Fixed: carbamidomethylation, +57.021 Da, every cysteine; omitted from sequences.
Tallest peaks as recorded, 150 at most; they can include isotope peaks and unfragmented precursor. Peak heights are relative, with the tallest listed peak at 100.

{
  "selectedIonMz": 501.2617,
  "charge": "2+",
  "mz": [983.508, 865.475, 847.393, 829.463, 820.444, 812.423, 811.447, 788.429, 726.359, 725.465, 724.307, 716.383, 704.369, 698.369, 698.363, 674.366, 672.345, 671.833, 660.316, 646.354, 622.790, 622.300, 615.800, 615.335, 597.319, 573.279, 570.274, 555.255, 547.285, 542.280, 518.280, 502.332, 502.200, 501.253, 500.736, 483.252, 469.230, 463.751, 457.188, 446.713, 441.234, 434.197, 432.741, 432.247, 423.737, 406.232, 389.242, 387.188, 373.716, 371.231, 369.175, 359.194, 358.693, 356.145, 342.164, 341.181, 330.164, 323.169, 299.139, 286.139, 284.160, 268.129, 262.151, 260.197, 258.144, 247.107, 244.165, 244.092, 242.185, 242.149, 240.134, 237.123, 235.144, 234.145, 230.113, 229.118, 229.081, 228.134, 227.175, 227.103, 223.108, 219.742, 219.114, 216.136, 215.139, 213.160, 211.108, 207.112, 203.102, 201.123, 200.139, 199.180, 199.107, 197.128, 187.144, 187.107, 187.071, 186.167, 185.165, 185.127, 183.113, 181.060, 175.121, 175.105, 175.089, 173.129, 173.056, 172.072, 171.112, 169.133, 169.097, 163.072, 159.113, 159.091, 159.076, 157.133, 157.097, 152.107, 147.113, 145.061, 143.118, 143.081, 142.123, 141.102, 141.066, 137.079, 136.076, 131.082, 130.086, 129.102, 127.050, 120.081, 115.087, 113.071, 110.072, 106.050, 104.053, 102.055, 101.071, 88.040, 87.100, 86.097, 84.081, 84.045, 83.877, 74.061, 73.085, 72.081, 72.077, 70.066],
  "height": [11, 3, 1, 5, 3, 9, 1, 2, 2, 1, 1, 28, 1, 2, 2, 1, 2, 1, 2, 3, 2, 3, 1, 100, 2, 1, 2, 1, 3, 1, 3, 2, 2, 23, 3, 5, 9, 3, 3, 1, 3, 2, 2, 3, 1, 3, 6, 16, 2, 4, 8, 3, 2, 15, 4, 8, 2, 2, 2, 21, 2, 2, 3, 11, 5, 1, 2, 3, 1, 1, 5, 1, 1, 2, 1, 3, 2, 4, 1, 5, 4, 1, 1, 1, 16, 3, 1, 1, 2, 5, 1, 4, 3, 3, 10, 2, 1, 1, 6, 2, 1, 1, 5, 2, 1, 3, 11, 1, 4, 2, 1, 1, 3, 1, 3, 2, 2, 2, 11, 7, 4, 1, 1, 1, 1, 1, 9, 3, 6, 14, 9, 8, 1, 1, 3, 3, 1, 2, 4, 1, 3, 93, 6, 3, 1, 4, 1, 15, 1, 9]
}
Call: GDLTPEELK (99%)
Modifications: none
Molecular formula: C43H72N10O17
Monoisotopic mass: 1000.5077 Da
Explained intensity: 63%
Bonds covered: 7 of 8
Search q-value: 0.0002
Ion assignments: 70.07: immonium P; 74.06: immonium T; 84.05: immonium E-H2O; 84.08: immonium K-NH3; 86.10: immonium L/I; 87.10: immonium L/I 13C; 88.04: immonium D; 102.06: immonium E; 129.10: y1-H2O; 130.09: y1-NH3; 145.06: a2; 147.11: y1; 171.11: internal TP-CO; 173.06: b2; 187.14: internal LT-CO; 197.13: internal LT-H2O; 199.11: internal TP; 201.12: internal DL-CO; 215.14: internal LT; 227.10: internal PE; 229.12: internal DL; 242.19: y2-H2O; 258.14: a3; 260.20: y2; 268.13: b3-H2O; 286.14: b3; 330.16: internal DLT; 356.15: internal PEE; 358.69: y6 2+; 359.19: a4; 369.18: b4-H2O; 371.23: y3-H2O; 387.19: b4; 389.24: y3; 406.23: y7-H2O 2+; 441.23: internal LTPE; 469.23: internal PEEL; 518.28: y4; 597.32: y5-H2O; 615.34: y5; 698.37: y6-H2O; 716.38: y6; 829.46: y7

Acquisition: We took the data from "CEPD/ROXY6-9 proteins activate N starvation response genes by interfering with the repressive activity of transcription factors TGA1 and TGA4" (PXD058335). Sample source (organism): Arabidopsis thaliana. Recorded for this sample: strain: Col-0; material: root; treatment: biotin 150 µM, 1 h; extract: streptavidin pull-down of biotinylated proteins. Digestion was done with trypsin. Instrument: Q Exactive HF. Peaks come from MaxQuant's processed lists, in which most multiply charged fragments are given as 1+.